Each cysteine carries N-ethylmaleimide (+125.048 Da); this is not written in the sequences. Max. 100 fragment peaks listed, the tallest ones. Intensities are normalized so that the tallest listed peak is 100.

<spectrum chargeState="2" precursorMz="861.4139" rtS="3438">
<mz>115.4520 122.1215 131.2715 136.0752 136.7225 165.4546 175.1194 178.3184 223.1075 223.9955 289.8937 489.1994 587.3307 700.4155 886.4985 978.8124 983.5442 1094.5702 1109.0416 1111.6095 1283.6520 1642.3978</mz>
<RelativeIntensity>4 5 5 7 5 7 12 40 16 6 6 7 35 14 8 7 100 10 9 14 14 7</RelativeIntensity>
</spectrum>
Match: SYSTGDQPWLGNQLR, 0.99
Mods: none; Molecular formula: C75H112N22O25; Monoisotopic mass: 1720.8169 Da; Bonds covered: 7 of 14; Neutral mass: 1720.813 Da; Order not fixed by the main ion series: S1-T4, G5-D6, G11-L14
Explained peaks: 983.54 (y8), 587.33 (y5), 223.11 (a2), 700.42 (y6), 1283.65 (y11), 1111.61 (y9), 175.12 (y1), 1094.57 (y9-NH3), 886.50 (y7), 136.08 (immonium Y)

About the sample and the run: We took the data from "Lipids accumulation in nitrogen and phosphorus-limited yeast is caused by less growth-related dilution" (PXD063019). The study's record names Yarrowia lipolytica and Rhodotorula toruloides. The sample: strain: IFO0880; material: cells; method: label-free data-dependent acquisition, Orbitrap Fusion Lumos. The peptides come from proteins digested with trypsin. The experiment used HCD for fragmentation.